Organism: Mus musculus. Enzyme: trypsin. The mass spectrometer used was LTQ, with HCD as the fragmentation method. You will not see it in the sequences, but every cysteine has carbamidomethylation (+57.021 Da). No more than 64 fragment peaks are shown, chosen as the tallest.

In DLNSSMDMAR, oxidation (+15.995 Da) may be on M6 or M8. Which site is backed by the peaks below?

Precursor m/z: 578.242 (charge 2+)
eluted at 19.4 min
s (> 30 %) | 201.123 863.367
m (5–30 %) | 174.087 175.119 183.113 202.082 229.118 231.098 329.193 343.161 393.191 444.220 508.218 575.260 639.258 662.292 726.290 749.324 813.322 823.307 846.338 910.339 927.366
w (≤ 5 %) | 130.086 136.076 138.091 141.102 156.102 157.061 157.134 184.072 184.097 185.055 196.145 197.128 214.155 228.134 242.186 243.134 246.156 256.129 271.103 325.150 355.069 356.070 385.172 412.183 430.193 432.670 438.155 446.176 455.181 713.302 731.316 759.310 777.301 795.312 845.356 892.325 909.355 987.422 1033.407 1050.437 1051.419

Modified at M8: DLNSSMDM(+15.99)AR. Fits M8, not M6: y3 at 393.191 and y4 at 508.218.

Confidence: 99%
Identified fragments: 174.087 = internal NS-CO, 175.119 = y1, 184.072 = internal NS-H2O, 201.123 = a2, 202.082 = internal NS, 228.134 = internal LN, 229.118 = b2, 246.156 = y2, 325.150 = b3-H2O, 329.193 = y3-CH4SO, 343.161 = b3, 393.191 = y3, 412.183 = b4-H2O, 430.193 = b4, 444.220 = y4-CH4SO, 455.181 = y8-H2O²⁺, 508.218 = y4, 575.260 = y5-CH4SO, 639.258 = y5, 662.292 = y6-CH4SO, 726.290 = y6, 749.324 = y7-CH4SO, 795.312 = y7-H2O, 813.322 = y7, 863.367 = y8-CH4SO, 892.325 = b8-H2O, 909.355 = y8-H2O, 927.366 = y8